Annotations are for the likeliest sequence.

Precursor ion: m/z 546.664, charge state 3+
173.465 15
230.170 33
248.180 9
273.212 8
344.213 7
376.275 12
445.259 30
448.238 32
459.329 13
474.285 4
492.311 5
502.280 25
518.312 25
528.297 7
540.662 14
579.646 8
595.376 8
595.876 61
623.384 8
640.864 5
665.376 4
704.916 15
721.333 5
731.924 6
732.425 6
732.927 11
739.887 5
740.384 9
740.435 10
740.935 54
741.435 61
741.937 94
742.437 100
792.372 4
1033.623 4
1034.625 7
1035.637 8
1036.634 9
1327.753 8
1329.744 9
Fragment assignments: 230.170 = whole tag, 376.275 = y1, 448.238 = b1, 459.329 = y4^2, 540.662 = parent-H2O^3, 595.876 = y7^2, 721.333 = b4, 792.372 = b5
Proposed sequence: (+229.16)-W(+31.99)GSEALK(+229.16)K(+229.16)
Probability: 0.90
Modifications: a TMT 6/10/11-plex tag on the N-terminus, dioxidation on W1, a TMT 6/10/11-plex tag on K7 and a TMT 6/10/11-plex tag on K8
Intensity explained: 23%
Bond coverage: 4 of 7
Source protein: Short/branched chain specific acyl-CoA dehydrogenase, mitochondrial (CTHT_0037110, G0S7P9)
Residues: 154-161
Measured neutral mass: 1636.970 Da
Stretches of unproven order: G2-E4, L6-K7

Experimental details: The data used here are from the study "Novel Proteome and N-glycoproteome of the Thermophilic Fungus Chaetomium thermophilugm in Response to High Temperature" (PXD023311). The material is from Thermochaetoides thermophila. Sample conditions: strain: CGMCC 3.17990; material: mycelium; medium: CCM medium; time: 3 days growth; temperature: 30, 50 and 55 °C mixed in one TMT set; fraction: 14. The protease used was trypsin. Data were collected with HCD fragmentation on Q Exactive Plus.